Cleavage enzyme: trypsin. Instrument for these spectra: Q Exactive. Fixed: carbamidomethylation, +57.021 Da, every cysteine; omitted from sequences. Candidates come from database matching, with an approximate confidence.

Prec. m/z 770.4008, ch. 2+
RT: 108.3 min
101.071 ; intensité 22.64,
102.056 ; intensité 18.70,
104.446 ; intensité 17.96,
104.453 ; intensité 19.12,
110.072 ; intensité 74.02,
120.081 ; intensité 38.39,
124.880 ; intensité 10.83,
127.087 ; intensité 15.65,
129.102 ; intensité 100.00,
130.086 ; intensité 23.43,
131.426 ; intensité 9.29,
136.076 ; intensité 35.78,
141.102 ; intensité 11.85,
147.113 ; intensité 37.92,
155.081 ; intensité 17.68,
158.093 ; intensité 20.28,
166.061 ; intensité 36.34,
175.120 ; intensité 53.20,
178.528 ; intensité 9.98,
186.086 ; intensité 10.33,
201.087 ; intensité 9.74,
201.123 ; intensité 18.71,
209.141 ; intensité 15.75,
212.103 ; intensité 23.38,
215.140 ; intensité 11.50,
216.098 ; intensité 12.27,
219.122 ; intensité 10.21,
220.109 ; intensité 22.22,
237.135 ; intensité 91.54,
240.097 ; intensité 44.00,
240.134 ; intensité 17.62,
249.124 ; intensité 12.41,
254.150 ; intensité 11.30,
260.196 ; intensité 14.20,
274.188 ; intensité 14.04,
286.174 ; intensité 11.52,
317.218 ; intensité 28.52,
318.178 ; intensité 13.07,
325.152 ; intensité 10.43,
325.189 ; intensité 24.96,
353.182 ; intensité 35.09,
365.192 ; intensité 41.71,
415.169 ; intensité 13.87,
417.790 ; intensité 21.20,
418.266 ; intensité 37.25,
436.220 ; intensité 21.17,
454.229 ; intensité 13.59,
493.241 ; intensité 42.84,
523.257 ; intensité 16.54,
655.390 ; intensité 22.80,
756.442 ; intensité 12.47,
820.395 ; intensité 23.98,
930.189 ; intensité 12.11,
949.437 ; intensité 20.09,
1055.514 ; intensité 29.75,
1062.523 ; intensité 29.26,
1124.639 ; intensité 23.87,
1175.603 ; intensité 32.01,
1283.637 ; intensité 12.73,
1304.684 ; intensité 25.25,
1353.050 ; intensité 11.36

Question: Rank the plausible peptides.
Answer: VHQILEGTNEIMR
ID confidence: 99%
Also possible: none found

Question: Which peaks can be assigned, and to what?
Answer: imm. Q at 101.071, imm. E at 102.056, imm. H at 110.072, y1-NH3 at 158.093, y1 at 175.120, a2 at 209.141, b2-H2O at 219.122, b2 at 237.135, b3 at 365.192, y9-NH3++ at 523.257, y7 at 820.395, y8 at 949.437, y9 at 1062.523, y10 at 1175.603

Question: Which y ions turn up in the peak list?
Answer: y1, y7, y8, y9 and y10.

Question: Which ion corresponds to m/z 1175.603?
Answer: The peak at m/z 1175.603 comes from y10, that is, the last 10 residues (ILEGTNEIMR), charge 1+.

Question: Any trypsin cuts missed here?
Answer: There are none.

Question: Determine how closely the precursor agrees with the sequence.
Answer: The m/z should be 770.4010 in theory, so the error is -0.3 ppm.